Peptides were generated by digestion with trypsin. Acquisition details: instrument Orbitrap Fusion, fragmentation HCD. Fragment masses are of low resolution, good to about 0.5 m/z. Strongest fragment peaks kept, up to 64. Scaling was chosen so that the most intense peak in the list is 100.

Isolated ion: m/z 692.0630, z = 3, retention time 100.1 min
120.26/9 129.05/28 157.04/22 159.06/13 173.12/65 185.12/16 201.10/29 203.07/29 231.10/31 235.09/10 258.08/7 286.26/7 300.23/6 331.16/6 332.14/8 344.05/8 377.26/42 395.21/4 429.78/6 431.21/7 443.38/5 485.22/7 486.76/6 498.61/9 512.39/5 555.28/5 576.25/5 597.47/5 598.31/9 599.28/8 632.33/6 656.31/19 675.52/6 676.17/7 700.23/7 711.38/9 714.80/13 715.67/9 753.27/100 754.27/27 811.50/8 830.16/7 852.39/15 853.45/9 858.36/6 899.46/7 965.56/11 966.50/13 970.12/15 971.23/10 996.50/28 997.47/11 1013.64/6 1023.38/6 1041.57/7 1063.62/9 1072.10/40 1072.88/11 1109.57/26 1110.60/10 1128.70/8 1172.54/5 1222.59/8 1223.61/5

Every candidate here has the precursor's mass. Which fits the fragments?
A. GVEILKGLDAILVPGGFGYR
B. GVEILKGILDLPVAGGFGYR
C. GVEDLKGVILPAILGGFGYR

A

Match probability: 99%
Ion assignments:
395.21,y3
300.23,y5^2+
656.31,y6
753.27,y7
377.26,y7^2+
852.39,y8
965.56,y9
157.04,b2
512.39,b5
996.50,b10
498.61,b10^2+
1109.57,b11
555.28,b11^2+
1222.59,b12
129.05,a2
258.08,a3
754.27,y7 M+1
853.45,y8 M+1
997.47,b10 M+1
1110.60,b11 M+1
1223.61,b12 M+1